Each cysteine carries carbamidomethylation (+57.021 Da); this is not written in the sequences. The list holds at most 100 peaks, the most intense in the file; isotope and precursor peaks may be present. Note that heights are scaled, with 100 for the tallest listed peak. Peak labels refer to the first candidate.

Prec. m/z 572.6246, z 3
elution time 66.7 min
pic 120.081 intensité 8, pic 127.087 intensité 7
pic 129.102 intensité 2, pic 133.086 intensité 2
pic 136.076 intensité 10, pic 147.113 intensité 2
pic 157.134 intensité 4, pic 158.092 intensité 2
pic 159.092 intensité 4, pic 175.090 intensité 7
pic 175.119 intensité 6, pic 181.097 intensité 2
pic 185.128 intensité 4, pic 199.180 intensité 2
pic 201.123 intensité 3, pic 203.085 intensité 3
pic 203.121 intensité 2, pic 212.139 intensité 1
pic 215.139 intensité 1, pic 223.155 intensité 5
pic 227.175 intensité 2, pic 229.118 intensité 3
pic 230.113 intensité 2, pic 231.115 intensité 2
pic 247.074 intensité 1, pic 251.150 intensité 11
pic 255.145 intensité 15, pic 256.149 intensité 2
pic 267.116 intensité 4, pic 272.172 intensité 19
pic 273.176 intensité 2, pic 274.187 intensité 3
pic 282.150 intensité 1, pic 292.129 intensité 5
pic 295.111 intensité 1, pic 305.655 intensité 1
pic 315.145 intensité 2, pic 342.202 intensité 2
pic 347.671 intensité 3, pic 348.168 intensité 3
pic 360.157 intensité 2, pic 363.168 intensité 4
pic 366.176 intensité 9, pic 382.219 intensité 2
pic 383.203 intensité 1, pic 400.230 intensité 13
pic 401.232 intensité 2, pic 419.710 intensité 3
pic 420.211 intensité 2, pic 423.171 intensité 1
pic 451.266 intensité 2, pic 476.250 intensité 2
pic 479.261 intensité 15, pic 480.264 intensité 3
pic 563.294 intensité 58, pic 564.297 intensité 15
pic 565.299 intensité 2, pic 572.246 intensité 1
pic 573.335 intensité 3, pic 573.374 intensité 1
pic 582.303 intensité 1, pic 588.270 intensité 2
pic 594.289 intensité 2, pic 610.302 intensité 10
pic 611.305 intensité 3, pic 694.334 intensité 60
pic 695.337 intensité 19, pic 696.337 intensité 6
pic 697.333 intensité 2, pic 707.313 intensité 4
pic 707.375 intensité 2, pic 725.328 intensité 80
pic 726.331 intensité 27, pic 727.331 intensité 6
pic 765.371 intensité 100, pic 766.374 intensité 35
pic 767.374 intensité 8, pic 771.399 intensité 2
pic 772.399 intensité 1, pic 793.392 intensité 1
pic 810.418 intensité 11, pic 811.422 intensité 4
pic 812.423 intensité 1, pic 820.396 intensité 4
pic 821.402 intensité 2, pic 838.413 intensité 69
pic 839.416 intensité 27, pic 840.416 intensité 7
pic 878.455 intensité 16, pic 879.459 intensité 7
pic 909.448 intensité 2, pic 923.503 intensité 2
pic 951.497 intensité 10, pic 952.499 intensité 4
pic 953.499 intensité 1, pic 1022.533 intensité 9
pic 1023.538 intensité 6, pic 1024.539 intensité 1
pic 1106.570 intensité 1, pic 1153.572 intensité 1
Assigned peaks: 765.371 y6, 725.328 b6, 838.413 b7, 694.334 y5, 563.294 y4, 766.374 y6 isotope, 726.331 b6 isotope, 839.416 b7 isotope, 272.172 y2, 695.337 y5 isotope, 878.455 y7, 255.145 y2-NH3, 479.261 b4, 564.297 y4 isotope, 400.230 y3, 810.418 a7, 251.150 b2, 136.076 Imm-Y, 610.302 b5, 951.497 b8, 1022.533 b9, 366.176 b3, 767.374 y6 2nd isotope, 840.416 b7 2nd isotope, 879.459 y7 isotope, 175.090 int(AM-CO), 175.119 y1, 727.331 b6 2nd isotope, 1023.538 b9 isotope, 696.337 y5 2nd isotope, 292.129 int(YQ), 223.155 a2, 952.499 b8 isotope, 157.134 int(LA-CO), 811.422 a7 isotope, 707.313 b6-H2O, 185.128 int(LA), 363.168 b6^2, 820.396 b7-H2O, 267.116 int(MY-CO), 203.085 int(AM), 347.671 y5^2, 229.118 int(LD), 419.710 b7^2, 348.168 b3-H2O, 201.123 int(LD-CO), 480.264 b4 isotope, 611.305 b5 isotope, 476.250 b8^2, 565.299 y4 2nd isotope, 360.157 int(DLM), 256.149 y2-NH3 isotope, 821.402 b7-H2O isotope, 401.232 y3 isotope, 273.176 y2 isotope, 923.503 a8, 382.219 y3-H2O, 199.180 int(LL-CO), 451.266 a4, 697.333 a6, 420.211 b7^2 isotope, 227.175 int(LL), 342.202 int(LDL), 158.092 y1-NH3, 282.150 y4^2, 247.074 int(MD), 953.499 b8 2nd isotope, 812.423 a7 2nd isotope, 383.203 y3-NH3, 305.655 b5^2, 295.111 int(MY), 423.171 int(MYQ), 1153.572 b10, 1024.539 b9 2nd isotope, 1106.570 y9, 582.303 a5
Suggested sequence: HLDLMDLLAMYQPR (confidence 99%)
Precursor mass error: -0.9 ppm | Intensity explained: 93% | Bonds covered: 12 of 13 | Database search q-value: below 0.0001 | Organism: Cupriavidus necator | Precursor neutral mass: 1714.852 Da

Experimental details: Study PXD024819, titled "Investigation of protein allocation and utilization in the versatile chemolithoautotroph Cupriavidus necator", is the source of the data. Source species: Cupriavidus necator H16. Conditions of this sample: strain: H16 (DSM 428); genome: GCA_000009285.2; material: whole cells; setting: chemostat steady state; medium: minimal medium, ammonium limitation (fructose carbon source); dilution rate: 0.20 per hour. Digest: trypsin. For these measurements the instrument was Q Exactive HF and fragmentation was done by HCD.